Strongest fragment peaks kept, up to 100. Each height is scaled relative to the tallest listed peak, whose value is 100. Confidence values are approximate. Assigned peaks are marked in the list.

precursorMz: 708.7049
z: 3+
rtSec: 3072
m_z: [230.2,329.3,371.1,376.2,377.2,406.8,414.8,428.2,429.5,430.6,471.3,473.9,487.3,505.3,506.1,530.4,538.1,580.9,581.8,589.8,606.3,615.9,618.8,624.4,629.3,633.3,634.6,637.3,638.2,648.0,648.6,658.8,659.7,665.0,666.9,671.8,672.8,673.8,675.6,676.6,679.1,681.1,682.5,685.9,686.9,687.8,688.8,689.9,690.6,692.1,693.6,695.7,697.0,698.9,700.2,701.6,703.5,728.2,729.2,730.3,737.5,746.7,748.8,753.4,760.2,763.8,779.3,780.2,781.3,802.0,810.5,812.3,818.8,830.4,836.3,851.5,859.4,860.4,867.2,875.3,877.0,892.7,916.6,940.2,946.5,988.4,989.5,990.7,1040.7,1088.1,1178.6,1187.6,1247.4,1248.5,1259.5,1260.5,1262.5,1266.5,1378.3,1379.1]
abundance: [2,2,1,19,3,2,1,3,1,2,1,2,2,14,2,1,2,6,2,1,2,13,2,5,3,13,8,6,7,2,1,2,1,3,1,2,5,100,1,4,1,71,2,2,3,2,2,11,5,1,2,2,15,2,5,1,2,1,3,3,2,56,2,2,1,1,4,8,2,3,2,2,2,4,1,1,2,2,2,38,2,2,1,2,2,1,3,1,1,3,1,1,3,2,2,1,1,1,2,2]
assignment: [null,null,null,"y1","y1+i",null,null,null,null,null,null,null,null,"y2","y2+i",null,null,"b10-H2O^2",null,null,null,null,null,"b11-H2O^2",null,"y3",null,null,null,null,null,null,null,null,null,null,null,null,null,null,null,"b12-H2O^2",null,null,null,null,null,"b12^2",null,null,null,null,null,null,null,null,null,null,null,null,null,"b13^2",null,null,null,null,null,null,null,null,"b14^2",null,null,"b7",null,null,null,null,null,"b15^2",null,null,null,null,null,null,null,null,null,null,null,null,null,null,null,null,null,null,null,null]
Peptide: [TMT6plex]-QGDGATAC[Carbamidomethyl]TSSILQEK[TMT6plex] (confident, 99%)
Molecular formula: C82[13C]8H152N22[15N]2O32S | Calculated mass: 2123.0934 Da | Mass error: -0.3 ppm | Share of listed intensity explained: 44% | Bonds covered: 5 of 15 | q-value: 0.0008 | Protein's organism: Mus musculus | Order taken from the database: Q1-A7, C8-I12

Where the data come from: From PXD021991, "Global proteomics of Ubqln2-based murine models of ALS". Species in the dataset: Homo sapiens and Mus musculus. Proteins were proteolysed with trypsin. Method used for fragmentation: CID. The fragment scans are low resolution (about ±0.5 m/z).